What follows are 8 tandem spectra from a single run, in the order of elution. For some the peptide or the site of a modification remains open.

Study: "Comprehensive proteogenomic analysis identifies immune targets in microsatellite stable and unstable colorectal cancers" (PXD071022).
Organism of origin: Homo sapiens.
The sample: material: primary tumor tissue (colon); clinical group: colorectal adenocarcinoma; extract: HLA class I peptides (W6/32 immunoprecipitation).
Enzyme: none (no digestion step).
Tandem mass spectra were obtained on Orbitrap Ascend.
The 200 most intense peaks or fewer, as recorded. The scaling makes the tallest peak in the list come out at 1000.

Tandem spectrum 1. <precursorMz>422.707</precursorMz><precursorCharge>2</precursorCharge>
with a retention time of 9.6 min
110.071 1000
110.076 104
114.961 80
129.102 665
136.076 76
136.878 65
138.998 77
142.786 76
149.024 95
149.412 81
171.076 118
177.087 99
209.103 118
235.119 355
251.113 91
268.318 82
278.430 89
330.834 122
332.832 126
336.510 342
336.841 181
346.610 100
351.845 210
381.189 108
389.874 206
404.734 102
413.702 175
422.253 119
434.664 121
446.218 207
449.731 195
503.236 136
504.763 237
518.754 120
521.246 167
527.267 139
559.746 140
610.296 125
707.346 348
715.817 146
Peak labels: 381.189 y4+, 610.296 y7+ +TGA, 707.346 y8+ +P, 235.119 b2+ +HP, 521.246 b6+, 209.103 y2-H2O+, 446.218 b5-H2O+, 503.236 b6-H2O+, 413.702 prec-H2O++, 110.071 imm H
Rank 1: HPTGAGPHA (90%)
Mods: none
Precursor neutral mass: 843.399 Da

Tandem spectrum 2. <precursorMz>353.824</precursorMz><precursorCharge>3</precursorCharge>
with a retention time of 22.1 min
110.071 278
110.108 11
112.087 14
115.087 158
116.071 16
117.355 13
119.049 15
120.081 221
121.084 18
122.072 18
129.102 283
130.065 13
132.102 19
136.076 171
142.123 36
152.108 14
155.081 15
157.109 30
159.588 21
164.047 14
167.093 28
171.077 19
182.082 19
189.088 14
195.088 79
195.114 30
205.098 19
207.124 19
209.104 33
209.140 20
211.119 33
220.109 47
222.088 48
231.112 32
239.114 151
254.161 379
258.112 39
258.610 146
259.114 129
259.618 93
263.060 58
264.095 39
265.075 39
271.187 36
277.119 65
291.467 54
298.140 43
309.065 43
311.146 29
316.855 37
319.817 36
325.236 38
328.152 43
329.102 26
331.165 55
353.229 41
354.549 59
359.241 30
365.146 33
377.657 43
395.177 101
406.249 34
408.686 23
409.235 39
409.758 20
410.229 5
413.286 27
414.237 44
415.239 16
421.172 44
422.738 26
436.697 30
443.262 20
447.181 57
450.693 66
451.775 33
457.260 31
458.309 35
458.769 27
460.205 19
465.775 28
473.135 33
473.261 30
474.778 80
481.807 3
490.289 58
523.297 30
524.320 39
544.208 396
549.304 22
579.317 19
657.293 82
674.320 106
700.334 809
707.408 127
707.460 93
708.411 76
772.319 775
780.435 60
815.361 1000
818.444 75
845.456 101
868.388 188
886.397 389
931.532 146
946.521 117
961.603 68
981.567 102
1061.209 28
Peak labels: nothing assigned
Rank 1: none found
Precursor neutral mass: 1058.450 Da

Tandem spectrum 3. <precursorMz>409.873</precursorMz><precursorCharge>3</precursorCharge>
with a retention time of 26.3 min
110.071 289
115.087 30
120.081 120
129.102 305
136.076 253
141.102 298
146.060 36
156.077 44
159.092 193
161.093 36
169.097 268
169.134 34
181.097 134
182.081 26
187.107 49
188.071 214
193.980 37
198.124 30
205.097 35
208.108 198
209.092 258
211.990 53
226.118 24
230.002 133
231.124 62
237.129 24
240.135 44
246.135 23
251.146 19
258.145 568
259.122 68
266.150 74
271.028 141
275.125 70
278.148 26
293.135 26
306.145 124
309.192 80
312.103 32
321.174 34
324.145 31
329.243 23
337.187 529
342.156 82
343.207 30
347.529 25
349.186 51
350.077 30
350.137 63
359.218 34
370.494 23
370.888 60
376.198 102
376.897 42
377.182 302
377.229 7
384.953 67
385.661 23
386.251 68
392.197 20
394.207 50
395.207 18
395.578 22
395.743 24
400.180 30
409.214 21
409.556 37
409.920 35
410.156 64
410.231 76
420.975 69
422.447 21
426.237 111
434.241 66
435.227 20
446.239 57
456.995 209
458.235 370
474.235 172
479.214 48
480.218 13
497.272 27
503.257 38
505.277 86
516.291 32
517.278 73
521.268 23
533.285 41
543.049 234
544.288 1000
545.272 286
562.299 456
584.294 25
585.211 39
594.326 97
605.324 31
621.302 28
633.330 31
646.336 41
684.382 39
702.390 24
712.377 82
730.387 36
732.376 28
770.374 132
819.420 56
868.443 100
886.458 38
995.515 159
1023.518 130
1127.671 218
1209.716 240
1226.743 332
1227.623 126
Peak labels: 205.097 y1+ +W, 342.156 y2+ +H, 479.214 y3+ +H, 770.374 y5+ +YK, 343.207 b3+ +RVS, 458.235 b4+ +D, 621.302 b5+ +Y, 886.458 b7+ +KH, 1023.518 b8+ +H, 324.145 y2-H2O+, 377.182 y5-NH3++, 120.081 b2-NH3++, 732.376 b6-NH3+, 868.443 b7-H2O+, 503.257 b8-H2O++, 995.515 a8+, 110.071 imm H, 136.076 imm Y, 159.092 imm W, 480.218 y3+ isotope
Rank 1: RVSDYKHHW (98%)
Mods: none
Precursor neutral mass: 1226.597 Da

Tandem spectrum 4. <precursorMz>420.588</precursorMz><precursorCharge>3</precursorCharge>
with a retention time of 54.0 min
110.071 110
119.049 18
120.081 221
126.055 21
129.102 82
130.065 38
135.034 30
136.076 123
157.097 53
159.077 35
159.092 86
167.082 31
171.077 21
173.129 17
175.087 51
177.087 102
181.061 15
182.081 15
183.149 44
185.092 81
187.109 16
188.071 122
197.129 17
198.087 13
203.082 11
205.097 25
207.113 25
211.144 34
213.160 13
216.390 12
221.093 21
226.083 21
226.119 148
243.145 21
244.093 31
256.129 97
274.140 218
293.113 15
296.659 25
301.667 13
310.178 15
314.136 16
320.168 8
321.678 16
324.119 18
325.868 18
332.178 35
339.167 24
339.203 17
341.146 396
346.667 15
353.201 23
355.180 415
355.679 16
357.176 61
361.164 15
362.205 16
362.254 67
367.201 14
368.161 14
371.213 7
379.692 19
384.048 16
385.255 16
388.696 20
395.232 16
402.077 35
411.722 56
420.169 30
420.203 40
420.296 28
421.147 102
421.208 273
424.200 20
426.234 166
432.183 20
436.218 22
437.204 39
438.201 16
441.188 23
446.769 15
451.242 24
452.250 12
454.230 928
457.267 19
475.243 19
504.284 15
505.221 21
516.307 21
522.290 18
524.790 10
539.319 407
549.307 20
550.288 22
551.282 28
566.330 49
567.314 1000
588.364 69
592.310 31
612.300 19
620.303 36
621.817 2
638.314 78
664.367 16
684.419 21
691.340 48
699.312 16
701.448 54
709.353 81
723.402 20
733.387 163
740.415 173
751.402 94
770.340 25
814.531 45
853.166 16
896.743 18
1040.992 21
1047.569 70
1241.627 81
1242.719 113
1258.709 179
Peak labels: 205.097 y1+ +W, 588.364 y4+ +VRK, 701.448 y5+ +L, 814.531 y6+ +L, 566.330 y9++ +TSE, 159.092 b3++ +KTS, 684.419 y5-NH3+
Rank 1: KTSELLVRKW (90%)
Mods: none
Precursor neutral mass: 1258.742 Da

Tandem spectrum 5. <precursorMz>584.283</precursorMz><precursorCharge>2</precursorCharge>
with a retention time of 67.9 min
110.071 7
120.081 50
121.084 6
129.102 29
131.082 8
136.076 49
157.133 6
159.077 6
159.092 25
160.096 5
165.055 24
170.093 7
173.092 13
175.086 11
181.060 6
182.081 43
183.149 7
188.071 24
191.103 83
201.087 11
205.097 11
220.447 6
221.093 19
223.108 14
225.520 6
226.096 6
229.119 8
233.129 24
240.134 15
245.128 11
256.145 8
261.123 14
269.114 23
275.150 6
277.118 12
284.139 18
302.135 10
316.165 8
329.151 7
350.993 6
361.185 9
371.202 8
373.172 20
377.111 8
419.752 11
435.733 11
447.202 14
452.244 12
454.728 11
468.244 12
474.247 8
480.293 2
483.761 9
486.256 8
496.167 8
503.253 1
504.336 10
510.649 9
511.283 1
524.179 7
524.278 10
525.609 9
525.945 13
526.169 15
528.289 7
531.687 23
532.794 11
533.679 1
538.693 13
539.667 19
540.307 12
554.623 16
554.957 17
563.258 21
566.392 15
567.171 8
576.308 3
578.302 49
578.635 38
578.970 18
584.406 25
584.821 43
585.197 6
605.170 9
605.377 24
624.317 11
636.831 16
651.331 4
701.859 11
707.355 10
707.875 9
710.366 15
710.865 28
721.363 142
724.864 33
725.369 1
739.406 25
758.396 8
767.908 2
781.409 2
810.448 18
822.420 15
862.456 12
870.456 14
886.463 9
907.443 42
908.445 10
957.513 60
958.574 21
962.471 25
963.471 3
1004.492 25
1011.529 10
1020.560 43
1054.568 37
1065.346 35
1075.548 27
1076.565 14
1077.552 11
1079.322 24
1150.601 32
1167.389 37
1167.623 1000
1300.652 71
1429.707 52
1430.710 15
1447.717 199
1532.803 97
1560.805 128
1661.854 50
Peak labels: 721.363 y6+, 361.185 y6++, 907.443 y7+ +W, 1004.492 y8+ +P, 261.123 b2+ +YP, 447.202 b3+ +W, 233.129 a2+, 136.076 imm Y, 159.092 imm W, 160.096 imm W isotope, 908.445 y7+ isotope
Rank 1: YPWPYGRQT (70%)
Precursor neutral mass: 1166.551 Da

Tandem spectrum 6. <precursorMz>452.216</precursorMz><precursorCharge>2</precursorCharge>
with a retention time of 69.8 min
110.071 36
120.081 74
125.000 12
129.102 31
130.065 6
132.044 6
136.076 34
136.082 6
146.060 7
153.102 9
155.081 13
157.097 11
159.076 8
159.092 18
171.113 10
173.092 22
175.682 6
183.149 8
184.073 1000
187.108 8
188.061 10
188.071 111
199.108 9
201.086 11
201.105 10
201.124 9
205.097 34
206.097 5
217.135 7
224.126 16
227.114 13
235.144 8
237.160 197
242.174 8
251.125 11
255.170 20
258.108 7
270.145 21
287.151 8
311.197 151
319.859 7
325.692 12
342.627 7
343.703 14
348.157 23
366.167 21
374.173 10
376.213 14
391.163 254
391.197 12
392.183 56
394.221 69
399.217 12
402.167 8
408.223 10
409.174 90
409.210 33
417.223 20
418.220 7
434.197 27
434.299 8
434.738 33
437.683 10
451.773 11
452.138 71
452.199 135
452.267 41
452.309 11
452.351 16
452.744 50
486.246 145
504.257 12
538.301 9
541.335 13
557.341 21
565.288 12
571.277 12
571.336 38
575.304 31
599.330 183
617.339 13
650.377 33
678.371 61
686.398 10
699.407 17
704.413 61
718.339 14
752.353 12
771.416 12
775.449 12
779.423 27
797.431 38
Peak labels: nothing assigned
Rank 1: not identified
Precursor neutral mass: 902.417 Da

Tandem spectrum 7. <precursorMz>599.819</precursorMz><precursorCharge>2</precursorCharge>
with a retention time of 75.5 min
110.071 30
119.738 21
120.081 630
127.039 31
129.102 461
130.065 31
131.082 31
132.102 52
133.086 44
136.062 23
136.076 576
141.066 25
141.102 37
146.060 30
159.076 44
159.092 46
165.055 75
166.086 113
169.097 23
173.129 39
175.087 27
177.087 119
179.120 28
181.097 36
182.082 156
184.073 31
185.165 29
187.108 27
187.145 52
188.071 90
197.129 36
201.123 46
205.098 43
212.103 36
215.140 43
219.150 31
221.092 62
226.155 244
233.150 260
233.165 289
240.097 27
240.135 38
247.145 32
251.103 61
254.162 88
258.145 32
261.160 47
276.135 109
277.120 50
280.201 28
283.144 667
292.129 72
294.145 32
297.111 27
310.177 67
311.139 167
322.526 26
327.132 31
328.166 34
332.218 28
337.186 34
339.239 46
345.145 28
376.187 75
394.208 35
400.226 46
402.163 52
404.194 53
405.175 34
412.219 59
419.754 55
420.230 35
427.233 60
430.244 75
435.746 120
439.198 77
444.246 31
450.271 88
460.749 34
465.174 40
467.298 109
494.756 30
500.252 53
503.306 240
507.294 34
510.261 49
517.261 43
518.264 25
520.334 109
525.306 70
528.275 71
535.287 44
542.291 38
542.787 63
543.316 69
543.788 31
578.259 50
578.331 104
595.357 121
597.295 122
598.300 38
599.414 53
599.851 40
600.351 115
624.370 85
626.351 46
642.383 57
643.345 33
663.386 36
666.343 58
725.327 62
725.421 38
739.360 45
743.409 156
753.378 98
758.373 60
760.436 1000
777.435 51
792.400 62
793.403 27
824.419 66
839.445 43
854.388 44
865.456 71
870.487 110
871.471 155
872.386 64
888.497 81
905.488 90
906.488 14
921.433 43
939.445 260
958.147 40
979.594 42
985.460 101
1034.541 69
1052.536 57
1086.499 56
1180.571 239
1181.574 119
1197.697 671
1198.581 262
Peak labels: 166.086 y1+ +F, 294.145 y2+ +Q, 535.287 y4+ +IQ, 663.386 y5+ +K, 760.436 y6+ +P, 888.497 y7+ +Q, 311.139 b2+ +FY, 439.198 b3+ +Q, 777.435 b6+ +PKI, 905.488 b7+ +Q, 276.135 y2-H2O+, 277.120 y2-NH3+, 404.194 y3-H2O+, 405.175 y3-NH3+, 743.409 y6-NH3+, 871.471 y7-NH3+, 1034.541 y8-NH3+, 444.246 b7-H2O++, 283.144 a2+, 339.239 internal PKI, 467.298 internal QPKI, 595.357 internal PKIQQ, 120.081 imm F, 136.076 imm Y, 906.488 b7+ isotope
Rank 1: FYQPKIQQF (99%)
Mods: none
Precursor neutral mass: 1197.623 Da
Likely co-fragmented peptide: FLDASGAKLDY/2 at m/z 600.30, with 182.082 y1+, 261.160 b2+, 297.111 y2+, 376.187 b3+, 666.343 y6+, 753.378 y7+, 824.419 y8+, 939.445 y9+

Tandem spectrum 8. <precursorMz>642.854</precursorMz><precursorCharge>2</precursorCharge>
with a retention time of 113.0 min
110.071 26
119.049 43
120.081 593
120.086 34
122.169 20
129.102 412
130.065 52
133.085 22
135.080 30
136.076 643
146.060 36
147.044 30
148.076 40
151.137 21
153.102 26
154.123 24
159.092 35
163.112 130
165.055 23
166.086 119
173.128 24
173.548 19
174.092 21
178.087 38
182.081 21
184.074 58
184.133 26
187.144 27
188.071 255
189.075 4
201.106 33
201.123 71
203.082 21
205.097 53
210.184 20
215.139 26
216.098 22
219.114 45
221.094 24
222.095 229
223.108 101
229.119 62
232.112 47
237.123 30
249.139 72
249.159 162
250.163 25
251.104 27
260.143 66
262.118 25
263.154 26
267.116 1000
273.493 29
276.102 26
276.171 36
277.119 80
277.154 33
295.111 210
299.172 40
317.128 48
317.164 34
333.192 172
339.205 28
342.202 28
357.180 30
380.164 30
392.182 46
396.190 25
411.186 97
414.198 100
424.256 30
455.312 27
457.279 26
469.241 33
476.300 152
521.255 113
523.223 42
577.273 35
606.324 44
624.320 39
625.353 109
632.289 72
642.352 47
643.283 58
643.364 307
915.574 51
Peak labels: nothing assigned
Rank 1: unknown
Precursor neutral mass: 1283.693 Da